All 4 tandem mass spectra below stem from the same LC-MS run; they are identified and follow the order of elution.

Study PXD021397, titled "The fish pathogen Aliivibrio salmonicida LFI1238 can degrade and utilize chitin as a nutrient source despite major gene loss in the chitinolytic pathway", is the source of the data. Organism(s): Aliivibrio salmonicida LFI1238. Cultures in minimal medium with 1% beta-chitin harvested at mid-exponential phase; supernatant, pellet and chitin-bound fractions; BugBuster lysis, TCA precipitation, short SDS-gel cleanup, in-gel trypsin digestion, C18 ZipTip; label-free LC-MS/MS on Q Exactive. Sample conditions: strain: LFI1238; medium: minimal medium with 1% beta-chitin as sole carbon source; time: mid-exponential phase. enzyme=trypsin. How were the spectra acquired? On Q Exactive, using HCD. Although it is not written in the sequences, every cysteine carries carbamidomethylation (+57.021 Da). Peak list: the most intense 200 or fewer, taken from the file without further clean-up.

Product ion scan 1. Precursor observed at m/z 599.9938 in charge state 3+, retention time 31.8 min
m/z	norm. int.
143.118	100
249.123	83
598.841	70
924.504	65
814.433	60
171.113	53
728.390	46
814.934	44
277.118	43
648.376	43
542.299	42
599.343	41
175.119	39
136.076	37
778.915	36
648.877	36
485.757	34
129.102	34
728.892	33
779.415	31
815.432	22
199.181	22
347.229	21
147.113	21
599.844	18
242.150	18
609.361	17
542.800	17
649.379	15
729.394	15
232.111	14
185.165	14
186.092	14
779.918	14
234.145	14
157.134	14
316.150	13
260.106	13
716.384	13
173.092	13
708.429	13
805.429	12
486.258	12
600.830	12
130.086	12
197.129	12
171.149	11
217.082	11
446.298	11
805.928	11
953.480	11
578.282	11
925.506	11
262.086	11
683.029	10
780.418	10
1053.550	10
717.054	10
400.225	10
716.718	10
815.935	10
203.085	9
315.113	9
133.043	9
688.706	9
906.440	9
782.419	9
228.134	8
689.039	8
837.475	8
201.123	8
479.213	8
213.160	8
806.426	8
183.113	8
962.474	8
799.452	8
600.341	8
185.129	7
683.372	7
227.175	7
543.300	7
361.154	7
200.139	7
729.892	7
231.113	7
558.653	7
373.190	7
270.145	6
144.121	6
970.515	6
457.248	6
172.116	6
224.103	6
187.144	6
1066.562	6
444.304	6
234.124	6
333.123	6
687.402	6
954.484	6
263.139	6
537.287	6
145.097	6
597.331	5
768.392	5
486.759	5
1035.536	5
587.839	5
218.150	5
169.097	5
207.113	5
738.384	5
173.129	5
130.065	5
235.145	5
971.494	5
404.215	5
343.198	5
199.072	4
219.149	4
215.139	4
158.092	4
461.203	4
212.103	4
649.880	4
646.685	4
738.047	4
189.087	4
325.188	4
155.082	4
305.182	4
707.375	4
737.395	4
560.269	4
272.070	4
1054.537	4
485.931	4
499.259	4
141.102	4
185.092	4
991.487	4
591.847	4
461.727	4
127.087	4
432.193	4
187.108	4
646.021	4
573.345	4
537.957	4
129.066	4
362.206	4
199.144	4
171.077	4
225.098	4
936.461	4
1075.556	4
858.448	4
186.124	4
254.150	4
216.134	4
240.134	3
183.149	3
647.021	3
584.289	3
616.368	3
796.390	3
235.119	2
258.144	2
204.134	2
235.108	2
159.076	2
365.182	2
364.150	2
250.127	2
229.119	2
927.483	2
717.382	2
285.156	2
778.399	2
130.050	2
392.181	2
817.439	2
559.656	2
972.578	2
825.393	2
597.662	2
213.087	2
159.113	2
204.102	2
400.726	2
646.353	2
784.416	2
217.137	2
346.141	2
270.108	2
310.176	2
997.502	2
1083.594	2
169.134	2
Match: GIATCVLLGNPEEIRR, 99%
Annotation: 175.119 y1, 444.304 y3, 573.345 y4, 400.225 y6^2, 457.248 y7^2, 970.515 y8, 485.757 y8^2, 1083.594 y9, 542.299 y9^2, 648.376 y11^2, 728.390 y12^2, 778.915 y13^2, 814.433 y14^2, 171.113 b2, 242.150 b3, 343.198 b4, 158.092 y1-17, 782.419 y6-17, 953.480 y8-17, 1066.562 y9-17, 805.429 y14-18^2, 325.188 b4-18, 584.289 b6-18, 143.118 a2, 285.156 LGN internal, 315.113 ATC-18 internal, 333.123 ATC internal, 361.154 TCV internal, 373.190 CVL internal, 432.193 ATCV internal, 133.043 imm C(cam), 144.121 a2 isotope, 172.116 b2 isotope, 400.726 y6^2 isotope, 486.258 y8^2 isotope, 486.759 y8^2 2nd isotope, 542.800 y9^2 isotope, 543.300 y9^2 2nd isotope, 648.877 y11^2 isotope, 649.379 y11^2 2nd isotope, 649.880 y11^2 3rd isotope, 728.892 y12^2 isotope, 729.394 y12^2 2nd isotope, 729.892 y12^2 3rd isotope, 779.415 y13^2 isotope, 779.918 y13^2 2nd isotope, 780.418 y13^2 3rd isotope, 805.928 y14-18^2 isotope, 806.426 y14-18^2 2nd isotope, 814.934 y14^2 isotope, 815.432 y14^2 2nd isotope, 815.935 y14^2 3rd isotope, 954.484 y8-17 isotope

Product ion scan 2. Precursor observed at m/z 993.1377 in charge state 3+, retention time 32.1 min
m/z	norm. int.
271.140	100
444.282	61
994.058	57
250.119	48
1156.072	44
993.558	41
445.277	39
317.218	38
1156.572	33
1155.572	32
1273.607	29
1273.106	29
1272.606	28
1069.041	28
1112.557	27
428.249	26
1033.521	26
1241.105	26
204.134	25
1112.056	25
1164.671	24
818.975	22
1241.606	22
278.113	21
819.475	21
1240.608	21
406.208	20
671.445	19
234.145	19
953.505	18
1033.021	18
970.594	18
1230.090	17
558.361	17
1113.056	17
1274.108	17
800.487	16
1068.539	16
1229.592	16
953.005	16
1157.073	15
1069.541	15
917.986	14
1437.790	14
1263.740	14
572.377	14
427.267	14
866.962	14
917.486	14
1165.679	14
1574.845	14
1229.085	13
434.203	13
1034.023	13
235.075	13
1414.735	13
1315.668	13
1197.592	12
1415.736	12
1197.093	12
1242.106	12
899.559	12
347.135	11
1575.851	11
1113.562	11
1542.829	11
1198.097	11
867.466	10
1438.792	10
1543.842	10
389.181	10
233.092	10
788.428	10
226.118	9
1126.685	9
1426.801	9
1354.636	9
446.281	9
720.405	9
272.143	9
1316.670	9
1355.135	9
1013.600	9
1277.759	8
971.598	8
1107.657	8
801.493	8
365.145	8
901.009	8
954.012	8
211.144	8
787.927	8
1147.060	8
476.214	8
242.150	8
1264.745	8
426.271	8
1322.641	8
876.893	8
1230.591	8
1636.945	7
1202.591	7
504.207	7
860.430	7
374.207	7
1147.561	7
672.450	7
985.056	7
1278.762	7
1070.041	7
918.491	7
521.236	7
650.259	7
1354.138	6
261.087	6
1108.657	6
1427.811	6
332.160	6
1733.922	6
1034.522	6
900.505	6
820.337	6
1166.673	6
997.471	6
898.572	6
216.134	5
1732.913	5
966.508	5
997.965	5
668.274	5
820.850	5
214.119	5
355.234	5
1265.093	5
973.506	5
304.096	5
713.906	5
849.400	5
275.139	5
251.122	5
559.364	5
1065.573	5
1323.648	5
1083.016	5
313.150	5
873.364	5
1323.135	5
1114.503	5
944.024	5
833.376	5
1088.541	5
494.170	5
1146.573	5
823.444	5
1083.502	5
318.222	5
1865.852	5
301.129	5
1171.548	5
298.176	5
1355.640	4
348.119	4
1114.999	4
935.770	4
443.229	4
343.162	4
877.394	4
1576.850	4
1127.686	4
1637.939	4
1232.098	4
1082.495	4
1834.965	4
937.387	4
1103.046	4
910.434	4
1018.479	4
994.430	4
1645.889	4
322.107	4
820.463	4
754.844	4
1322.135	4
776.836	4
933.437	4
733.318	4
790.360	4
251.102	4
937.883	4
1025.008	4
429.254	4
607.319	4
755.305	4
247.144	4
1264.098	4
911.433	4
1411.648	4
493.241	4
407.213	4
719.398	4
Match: GVNYSM[Oxidation]SSACATSAHCIGHAVELIQLGK, 99%
Annotation: 204.134 y2, 317.218 y3, 445.277 y4, 558.361 y5, 671.445 y6, 800.487 y7, 899.559 y8, 970.594 y9, 1107.657 y10, 1164.671 y11, 1277.759 y12, 1437.790 y13, 719.398 y13^2, 1574.845 y14, 787.927 y14^2, 1645.889 y15, 823.444 y15^2, 1732.913 y16, 866.962 y16^2, 917.486 y17^2, 953.005 y18^2, 1033.021 y19^2, 1068.539 y20^2, 1112.056 y21^2, 1155.572 y22^2, 1229.085 y23^2, 1272.606 y24^2, 1354.138 y25^2, 271.140 b3, 434.203 b4, 521.236 b5, 668.274 b6, 755.305 b7, 427.267 y4-18, 428.249 y4-17, 1103.046 y21-18^2, 1146.573 y22-18^2, 1147.060 y22-17^2, 1197.093 y23-64^2, 1240.608 y24-64^2, 1264.098 y24-17^2, 1322.135 y25-64^2, 504.207 b5-17, 650.259 b6-18, 406.208 a4, 493.241 a5, 214.119 VN internal, 233.092 YS-18 internal, 235.075 SM[Oxidation] internal, 242.150 IQ internal, 250.119 NY-28 internal, 251.102 YS internal, 278.113 NY internal, 304.096 SM[Oxidation]S-18 internal, 322.107 SM[Oxidation]S internal, 347.135 NYS-18 internal, 355.234 LIQ internal, 365.145 NYS internal, 251.122 NY-28 internal isotope, 272.143 b3 isotope, 318.222 y3 isotope, 407.213 a4 isotope, 429.254 y4-17 isotope, 446.281 y4 isotope, 559.364 y5 isotope, 672.450 y6 isotope, 788.428 y14^2 isotope, 801.493 y7 isotope, 867.466 y16^2 isotope, 917.986 y17^2 isotope, 918.491 y17^2 2nd isotope, 953.505 y18^2 isotope, 954.012 y18^2 2nd isotope, 971.598 y9 isotope, 1033.521 y19^2 isotope, 1034.023 y19^2 2nd isotope, 1034.522 y19^2 3rd isotope, 1069.041 y20^2 isotope, 1069.541 y20^2 2nd isotope, 1070.041 y20^2 3rd isotope, 1108.657 y10 isotope, 1112.557 y21^2 isotope, 1113.056 y21^2 2nd isotope, 1113.562 y21^2 3rd isotope, 1147.561 y22-17^2 isotope, 1156.072 y22^2 isotope, 1156.572 y22^2 2nd isotope, 1157.073 y22^2 3rd isotope, 1165.679 y11 isotope, 1166.673 y11 2nd isotope, 1197.592 y23-64^2 isotope, 1198.097 y23-64^2 2nd isotope, 1229.592 y23^2 isotope, 1230.090 y23^2 2nd isotope, 1230.591 y23^2 3rd isotope, 1241.105 y24-64^2 isotope, 1241.606 y24-64^2 2nd isotope, 1242.106 y24-64^2 3rd isotope, 1273.106 y24^2 isotope, 1273.607 y24^2 2nd isotope, 1274.108 y24^2 3rd isotope, 1278.762 y12 isotope, 1322.641 y25-64^2 isotope, 1323.135 y25-64^2 2nd isotope, 1323.648 y25-64^2 3rd isotope, 1354.636 y25^2 isotope, 1355.135 y25^2 2nd isotope, 1355.640 y25^2 3rd isotope, 1438.792 y13 isotope, 1575.851 y14 isotope, 1576.850 y14 2nd isotope, 1733.922 y16 isotope

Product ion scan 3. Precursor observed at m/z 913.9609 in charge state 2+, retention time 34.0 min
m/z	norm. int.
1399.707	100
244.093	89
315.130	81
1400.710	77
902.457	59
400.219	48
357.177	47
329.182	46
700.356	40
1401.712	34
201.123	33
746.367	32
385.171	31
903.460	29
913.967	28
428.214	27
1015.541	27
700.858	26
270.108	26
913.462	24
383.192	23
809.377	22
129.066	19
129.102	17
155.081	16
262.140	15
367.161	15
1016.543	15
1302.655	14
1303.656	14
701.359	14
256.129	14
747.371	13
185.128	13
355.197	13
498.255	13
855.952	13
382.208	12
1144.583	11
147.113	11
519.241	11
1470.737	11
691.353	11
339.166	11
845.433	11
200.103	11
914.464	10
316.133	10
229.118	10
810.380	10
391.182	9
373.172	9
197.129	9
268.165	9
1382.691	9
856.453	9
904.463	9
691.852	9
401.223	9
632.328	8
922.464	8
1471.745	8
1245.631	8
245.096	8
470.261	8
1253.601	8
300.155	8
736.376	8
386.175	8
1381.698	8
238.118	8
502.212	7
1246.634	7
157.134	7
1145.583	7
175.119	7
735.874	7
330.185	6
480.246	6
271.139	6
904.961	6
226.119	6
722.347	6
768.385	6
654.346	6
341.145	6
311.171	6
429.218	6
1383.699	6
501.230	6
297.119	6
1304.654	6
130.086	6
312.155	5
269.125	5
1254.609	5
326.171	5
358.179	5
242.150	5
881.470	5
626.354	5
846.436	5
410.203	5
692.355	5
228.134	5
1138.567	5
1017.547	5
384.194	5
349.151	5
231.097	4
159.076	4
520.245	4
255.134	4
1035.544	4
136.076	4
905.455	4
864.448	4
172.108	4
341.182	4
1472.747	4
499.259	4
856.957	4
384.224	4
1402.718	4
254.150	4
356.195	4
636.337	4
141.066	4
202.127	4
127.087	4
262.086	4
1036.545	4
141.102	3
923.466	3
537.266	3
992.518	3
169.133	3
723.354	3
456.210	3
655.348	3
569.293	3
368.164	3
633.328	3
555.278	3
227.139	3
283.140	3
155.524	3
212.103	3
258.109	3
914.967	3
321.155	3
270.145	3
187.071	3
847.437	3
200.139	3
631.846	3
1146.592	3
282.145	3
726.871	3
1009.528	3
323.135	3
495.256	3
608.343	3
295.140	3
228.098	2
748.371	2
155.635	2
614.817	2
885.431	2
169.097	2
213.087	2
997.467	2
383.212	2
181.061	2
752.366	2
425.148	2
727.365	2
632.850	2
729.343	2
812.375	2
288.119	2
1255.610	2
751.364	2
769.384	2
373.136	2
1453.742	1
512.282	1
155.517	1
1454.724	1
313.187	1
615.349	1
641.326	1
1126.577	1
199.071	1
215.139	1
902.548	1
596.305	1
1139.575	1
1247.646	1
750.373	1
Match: GADIAPGTEIGVNLQEDK, 99%
Annotation: 147.113 y1, 262.140 y2, 391.182 y3, 519.241 y4, 632.328 y5, 746.367 y6, 845.433 y7, 902.457 y8, 1015.541 y9, 1144.583 y10, 1245.631 y11, 1302.655 y12, 1399.707 y13, 700.356 y13^2, 1470.737 y14, 735.874 y14^2, 129.066 b2, 244.093 b3, 357.177 b4, 428.214 b5, 812.375 b9, 129.102 y1-18, 130.086 y1-17, 373.172 y3-18, 501.230 y4-18, 502.212 y4-17, 729.343 y6-17, 885.431 y8-17, 1126.577 y10-18, 1381.698 y13-18, 691.353 y13-18^2, 726.871 y14-18^2, 339.166 b4-18, 410.203 b5-18, 329.182 a4, 400.219 a5, 127.087 PG-28 internal, 141.066 GT-18 internal, 141.102 AP-28 internal, 155.081 PG internal, 157.134 IA-28 internal, 159.076 GT internal, 169.097 AP internal, 185.128 IA internal, 187.071 AD internal, 200.139 NL-28 internal, 201.123 DI-28 internal, 213.087 TE-18 internal, 226.119 APG internal, 228.134 NL internal, 229.118 DI internal, 231.097 TE internal, 238.118 PGT-18 internal, 242.150 LQ internal, 256.129 PGT internal, 258.109 QE internal, 270.108 GTE-18 internal, 271.139 GVN internal, 288.119 GTE internal, 300.155 ADI internal, 356.195 NLQ internal, 373.136 QED internal, 384.224 IGVN internal, 385.171 PGTE internal, 498.255 PGTEI internal, 555.278 PGTEIG internal, 202.127 DI-28 internal isotope, 245.096 b3 isotope, 330.185 a4 isotope, 358.179 b4 isotope, 386.175 PGTE internal isotope, 401.223 a5 isotope, 429.218 b5 isotope, 499.259 PGTEI internal isotope, 520.245 y4 isotope, 633.328 y5 isotope, 691.852 y13-18^2 isotope, 692.355 y13-18^2 2nd isotope, 700.858 y13^2 isotope, 701.359 y13^2 2nd isotope, 736.376 y14^2 isotope, 747.371 y6 isotope, 748.371 y6 2nd isotope, 846.436 y7 isotope, 847.437 y7 2nd isotope, 903.460 y8 isotope, 904.463 y8 2nd isotope, 1016.543 y9 isotope, 1017.547 y9 2nd isotope, 1145.583 y10 isotope, 1146.592 y10 2nd isotope, 1246.634 y11 isotope, 1247.646 y11 2nd isotope, 1303.656 y12 isotope, 1304.654 y12 2nd isotope, 1382.691 y13-18 isotope, 1383.699 y13-18 2nd isotope, 1400.710 y13 isotope, 1401.712 y13 2nd isotope, 1402.718 y13 3rd isotope, 1471.745 y14 isotope, 1472.747 y14 2nd isotope

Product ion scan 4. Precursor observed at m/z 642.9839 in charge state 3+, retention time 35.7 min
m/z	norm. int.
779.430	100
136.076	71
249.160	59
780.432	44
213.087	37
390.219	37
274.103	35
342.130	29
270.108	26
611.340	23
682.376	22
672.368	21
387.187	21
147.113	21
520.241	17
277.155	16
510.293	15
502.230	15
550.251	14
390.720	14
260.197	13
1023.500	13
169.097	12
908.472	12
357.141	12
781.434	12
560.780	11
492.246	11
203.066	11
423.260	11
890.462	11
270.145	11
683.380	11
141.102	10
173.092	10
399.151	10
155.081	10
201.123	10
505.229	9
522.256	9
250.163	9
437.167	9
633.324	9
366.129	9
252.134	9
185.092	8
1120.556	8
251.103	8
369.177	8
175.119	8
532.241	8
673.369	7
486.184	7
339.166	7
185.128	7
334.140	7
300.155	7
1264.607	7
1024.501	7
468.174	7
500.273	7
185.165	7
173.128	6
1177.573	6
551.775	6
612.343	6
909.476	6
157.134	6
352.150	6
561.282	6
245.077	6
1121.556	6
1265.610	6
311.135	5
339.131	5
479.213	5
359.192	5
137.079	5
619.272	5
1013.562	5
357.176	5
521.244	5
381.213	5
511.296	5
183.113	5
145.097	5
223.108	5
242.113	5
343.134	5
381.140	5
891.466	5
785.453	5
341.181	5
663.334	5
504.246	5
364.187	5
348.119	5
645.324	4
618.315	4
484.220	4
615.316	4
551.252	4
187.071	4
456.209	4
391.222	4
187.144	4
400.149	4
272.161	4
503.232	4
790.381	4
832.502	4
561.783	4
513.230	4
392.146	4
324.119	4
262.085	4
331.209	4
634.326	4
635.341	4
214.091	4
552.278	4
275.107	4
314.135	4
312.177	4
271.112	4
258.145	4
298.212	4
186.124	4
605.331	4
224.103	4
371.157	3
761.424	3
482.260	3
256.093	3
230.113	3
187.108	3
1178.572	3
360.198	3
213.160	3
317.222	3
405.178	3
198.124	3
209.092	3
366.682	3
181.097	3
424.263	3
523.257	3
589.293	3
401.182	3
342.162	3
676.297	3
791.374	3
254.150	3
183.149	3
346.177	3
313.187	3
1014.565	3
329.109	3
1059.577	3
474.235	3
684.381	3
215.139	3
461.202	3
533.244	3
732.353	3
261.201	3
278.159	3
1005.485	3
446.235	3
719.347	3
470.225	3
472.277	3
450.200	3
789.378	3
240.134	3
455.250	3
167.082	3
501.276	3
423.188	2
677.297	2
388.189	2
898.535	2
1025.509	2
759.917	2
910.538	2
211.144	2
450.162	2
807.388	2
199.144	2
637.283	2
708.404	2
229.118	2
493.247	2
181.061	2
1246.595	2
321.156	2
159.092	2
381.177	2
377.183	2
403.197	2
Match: LYSDALSGPDEPATSYIK, 99%
Annotation: 147.113 y1, 260.197 y2, 423.260 y3, 510.293 y4, 611.340 y5, 682.376 y6, 779.430 y7, 390.219 y7^2, 908.472 y8, 1023.500 y9, 1120.556 y10, 560.780 y10^2, 1177.573 y11, 589.293 y11^2, 1264.607 y12, 277.155 b2, 364.187 b3, 479.213 b4, 550.251 b5, 663.334 b6, 807.388 b8, 761.424 y7-18, 381.213 y7-18^2, 890.462 y8-18, 1005.485 y9-18, 551.775 y10-18^2, 1246.595 y12-18, 346.177 b3-18, 461.202 b4-18, 532.241 b5-18, 645.324 b6-18, 732.353 b7-18, 789.378 b8-18, 249.160 a2, 522.256 a5, 635.341 a6, 141.102 PA-28 internal, 155.081 GP internal, 157.134 AL-28 internal, 169.097 PA internal, 173.128 LS-28 internal, 183.113 LS-18 internal, 185.092 PD-28 internal, 185.128 AL internal, 187.071 DA internal, 201.123 LS internal, 203.066 SD internal, 213.087 PD internal, 223.108 YS-28 internal, 224.103 SGP-18 internal, 240.134 LSG-18 internal, 242.113 SGP internal, 245.077 DE internal, 251.103 YS internal, 252.134 PAT-18 internal, 256.093 SDA-18 internal, 258.145 LSG internal, 270.108 GPD internal, 270.145 PAT internal, 274.103 SDA internal, 300.155 DAL internal, 324.119 PDE-18 internal, 334.140 TSY-18 internal, 342.130 PDE internal, 348.119 YSD-18 internal, 352.150 TSY internal, 357.141 SGPD internal, 357.176 PATS internal, 366.129 YSD internal, 399.151 GPDE internal, 423.188 ATSY internal, 437.167 YSDA internal, 520.241 PATSY internal, 633.324 PATSYI internal, 136.076 imm Y, 137.079 imm Y isotope, 214.091 PD internal isotope, 250.163 a2 isotope, 261.201 y2 isotope, 271.112 GPD internal isotope, 275.107 SDA internal isotope, 278.159 b2 isotope, 343.134 PDE internal isotope, 390.720 y7^2 isotope, 391.222 y7^2 2nd isotope, 424.263 y3 isotope, 511.296 y4 isotope, 521.244 PATSY internal isotope, 523.257 a5 isotope, 533.244 b5-18 isotope, 551.252 b5 isotope, 552.278 y10-18^2 isotope, 561.282 y10^2 isotope, 561.783 y10^2 2nd isotope, 612.343 y5 isotope, 634.326 PATSYI internal isotope, 683.380 y6 isotope, 684.381 y6 2nd isotope, 780.432 y7 isotope, 781.434 y7 2nd isotope, 891.466 y8-18 isotope, 909.476 y8 isotope, 1024.501 y9 isotope, 1025.509 y9 2nd isotope, 1121.556 y10 isotope, 1178.572 y11 isotope, 1265.610 y12 isotope
Probably mixed in: TAVDLLPETVAR (2+), giving 173.092 b2, 175.119 y1, 272.161 b3, 387.187 b4, 500.273 b5, 672.368 y6, 785.453 y7, 898.535 y8, 1013.562 y9